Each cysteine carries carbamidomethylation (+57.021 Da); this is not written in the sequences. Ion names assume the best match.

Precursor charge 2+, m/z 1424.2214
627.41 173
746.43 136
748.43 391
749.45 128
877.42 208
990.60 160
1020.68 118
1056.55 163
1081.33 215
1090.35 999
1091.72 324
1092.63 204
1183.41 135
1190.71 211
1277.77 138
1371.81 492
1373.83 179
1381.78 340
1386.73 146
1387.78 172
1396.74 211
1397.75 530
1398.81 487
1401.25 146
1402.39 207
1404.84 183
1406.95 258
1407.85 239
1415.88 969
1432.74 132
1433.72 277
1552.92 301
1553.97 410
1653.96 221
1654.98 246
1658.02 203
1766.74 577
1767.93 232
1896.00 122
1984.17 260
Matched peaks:
  748.43 y7
  877.42 y8
  990.60 y9
  1091.72 y10
  1190.71 y11
  1415.88 y13
  1552.92 y14
  1653.96 y15
  1766.74 y16
  1896.00 y17
  1090.35 y20²⁺
  1183.41 y22²⁺
  1373.83 y25²⁺
  1432.74 b13
  1658.02 b15
  1277.77 b12-H2O
  1404.84 a13
  1081.33 y20-H2O²⁺ or b10
  749.45 y7 M+1
  1092.63 y10 M+1
  1654.98 y15 M+1
  1767.93 y16 M+1
Best match: TFSFSVPVSELTHPQVTLESAAGTWR (prob. 0.99)
Chemical formula: C129H195N33O40; Calculated monoisotopic mass: 2846.4239 Da; Matched intensity: 58%; Bond coverage: 13 of 25; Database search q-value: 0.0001; From protein: Uncharacterized protein (Tb09.211.0950, Q38E61); Position in protein: 67-92; Precursor neutral mass: 2846.428 Da; Residues the ladder does not order: F2-F4, S5-V6, P7-S9, P14-Q15, S20-R26

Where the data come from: The analysed material came from Trypanosoma brucei brucei TREU927. The sample: strain: TREU927; material: affinity-purified mitoribosomal small subunit assembly intermediate. Protease for the digest: trypsin. Data acquired on LTQ Orbitrap Elite. Fragments were measured at unit resolution, so match them within 0.5 m/z.